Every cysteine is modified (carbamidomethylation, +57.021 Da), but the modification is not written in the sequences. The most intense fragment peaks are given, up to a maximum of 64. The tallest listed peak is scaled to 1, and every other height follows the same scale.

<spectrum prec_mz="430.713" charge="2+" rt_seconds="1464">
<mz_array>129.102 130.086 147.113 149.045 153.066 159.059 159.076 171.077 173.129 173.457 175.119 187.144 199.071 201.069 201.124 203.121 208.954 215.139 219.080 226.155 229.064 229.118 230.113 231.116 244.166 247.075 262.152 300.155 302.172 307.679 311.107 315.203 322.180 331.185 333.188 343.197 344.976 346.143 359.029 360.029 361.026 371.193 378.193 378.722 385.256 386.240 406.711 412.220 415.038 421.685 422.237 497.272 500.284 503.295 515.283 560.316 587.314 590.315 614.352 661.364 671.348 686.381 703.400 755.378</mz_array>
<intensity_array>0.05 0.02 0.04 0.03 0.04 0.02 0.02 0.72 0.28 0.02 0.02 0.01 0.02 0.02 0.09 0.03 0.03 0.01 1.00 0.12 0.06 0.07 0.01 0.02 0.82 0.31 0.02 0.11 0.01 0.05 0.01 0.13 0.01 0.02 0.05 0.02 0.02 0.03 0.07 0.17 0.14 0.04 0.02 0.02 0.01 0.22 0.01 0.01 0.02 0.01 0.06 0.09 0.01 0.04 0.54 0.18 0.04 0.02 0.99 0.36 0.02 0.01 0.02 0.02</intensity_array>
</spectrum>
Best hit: DMVEAAPK
Certainty: secure, 99%
Runners-up: n/a
PTMs: none
Theoretical neutral mass: 859.4110 Da
Bond coverage: 6 of 7
Protein match: Large ribosomal subunit protein bL12 (rplL, Q3ZXY0)
Residues: 88-95
Protein's organism: Dehalococcoides mccartyi
Peak labels: y_1-H2O 129.102, y_1-NH3 130.086, y_1 147.113, int. VE-CO 201.124, int. MV-CO 203.121, a_2 219.080, y_2-H2O 226.155, b_2-H2O 229.064, int. VE 229.118, int. MV 231.116, y_2 244.166, b_2 247.075, int. VEA 300.155, y_6++ 307.679, y_3 315.203, b_3 346.143, int. VEAA 371.193, y_4 386.240, y_5-H2O 497.272, y_5 515.283, y_6 614.352

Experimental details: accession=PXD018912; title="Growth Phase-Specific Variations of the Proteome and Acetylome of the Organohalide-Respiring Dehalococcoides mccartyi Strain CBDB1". The sample was taken from Dehalococcoides mccartyi CBDB1. Urea lysis with freeze/thaw and sonication, DTT/IAA, trypsin digestion, C18 desalting; acetyl-lysine peptides enriched with PTMScan antibody beads; nanoLC C18 100 min gradient, Orbitrap Fusion or Q Exactive HF, HCD data-dependent acquisition. Recorded for this sample: strain: CBDB1; material: cells; medium: carbonate-buffered synthetic medium with acetate, hydrogen and 1,2,3-trichlorobenzene. Protease used: trypsin.